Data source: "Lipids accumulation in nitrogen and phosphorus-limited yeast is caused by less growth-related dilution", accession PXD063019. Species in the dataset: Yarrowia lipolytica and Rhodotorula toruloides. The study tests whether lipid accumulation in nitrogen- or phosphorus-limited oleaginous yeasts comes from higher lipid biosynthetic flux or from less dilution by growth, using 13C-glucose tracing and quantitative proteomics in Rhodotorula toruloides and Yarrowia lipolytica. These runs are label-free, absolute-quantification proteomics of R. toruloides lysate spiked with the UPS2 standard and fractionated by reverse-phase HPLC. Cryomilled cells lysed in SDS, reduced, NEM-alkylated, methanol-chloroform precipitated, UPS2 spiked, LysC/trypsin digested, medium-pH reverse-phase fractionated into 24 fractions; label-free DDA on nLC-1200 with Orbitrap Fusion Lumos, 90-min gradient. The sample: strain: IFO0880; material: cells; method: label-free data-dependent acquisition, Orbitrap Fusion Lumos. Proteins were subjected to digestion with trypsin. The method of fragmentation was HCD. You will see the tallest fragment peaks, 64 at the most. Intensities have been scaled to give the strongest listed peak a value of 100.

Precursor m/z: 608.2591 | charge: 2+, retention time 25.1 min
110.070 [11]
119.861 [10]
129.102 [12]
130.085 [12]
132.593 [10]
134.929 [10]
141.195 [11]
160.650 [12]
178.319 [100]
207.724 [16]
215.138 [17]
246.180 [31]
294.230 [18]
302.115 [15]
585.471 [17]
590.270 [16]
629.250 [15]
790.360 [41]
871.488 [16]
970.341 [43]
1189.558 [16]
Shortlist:
#1 TC[Nethylmaleimide]QEHMDVK (uncertain, 60%)
Labelled peaks: 110.07 imm. H | 129.10 y1-H2O+ | 130.09 y1-NH3+ | 246.18 y2+ | 302.12 a2+ | 970.34 b7+